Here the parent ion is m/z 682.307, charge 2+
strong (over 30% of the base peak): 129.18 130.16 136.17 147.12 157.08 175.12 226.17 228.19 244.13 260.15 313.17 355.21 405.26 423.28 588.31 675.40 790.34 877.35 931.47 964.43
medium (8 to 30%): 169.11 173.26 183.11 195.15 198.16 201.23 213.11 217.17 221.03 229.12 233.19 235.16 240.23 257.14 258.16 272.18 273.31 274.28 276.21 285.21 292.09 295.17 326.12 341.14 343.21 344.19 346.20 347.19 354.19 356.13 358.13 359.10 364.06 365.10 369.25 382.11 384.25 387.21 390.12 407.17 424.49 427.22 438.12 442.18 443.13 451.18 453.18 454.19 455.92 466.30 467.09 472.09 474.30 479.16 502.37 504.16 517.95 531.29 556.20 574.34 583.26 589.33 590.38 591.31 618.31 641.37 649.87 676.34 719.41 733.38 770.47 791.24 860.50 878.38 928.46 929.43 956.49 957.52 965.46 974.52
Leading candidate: [-17.0265]-QNSSSSDSGGSIVR, 99%
PTMs: ammonia loss on the N-terminus
Intensity explained: 33%
Source protein: Epidermal growth factor receptor kinase substrate 8 (Eps8, Q08509)
Stretches of unproven order: Q1-N2
Explained peaks: [(157.08, "y(1)-H2O"), (175.12, "y(1)"), (198.16, "a(2)"), (226.17, "b(2)"), (274.28, "y(2)"), (285.21, "a(3)"), (295.17, "b(3)-H2O"), (313.17, "b(3)"), (369.25, "y(3)-H2O"), (382.11, "b(4)-H2O"), (387.21, "y(3)"), (474.30, "y(4)"), (531.29, "y(5)"), (556.20, "b(6)-H2O"), (574.34, "b(6)"), (588.31, "y(6)"), (589.33, "y(6)+i"), (675.40, "y(7)"), (676.34, "y(7)+i"), (790.34, "y(8)"), (791.24, "y(8)+i"), (877.35, "y(9)"), (878.38, "y(9)+i"), (964.43, "y(10)"), (965.46, "y(10)+i")]

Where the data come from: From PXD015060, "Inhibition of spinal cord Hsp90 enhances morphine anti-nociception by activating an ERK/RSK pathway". The sample was taken from Mus musculus. Sample details: material: spinal cord lysate; extract: SDS-PAGE gel slice, in-gel trypsin digest. The experiment used Orbitrap Fusion Lumos as its mass spectrometer. The fragment scans are low resolution (about ±0.5 m/z).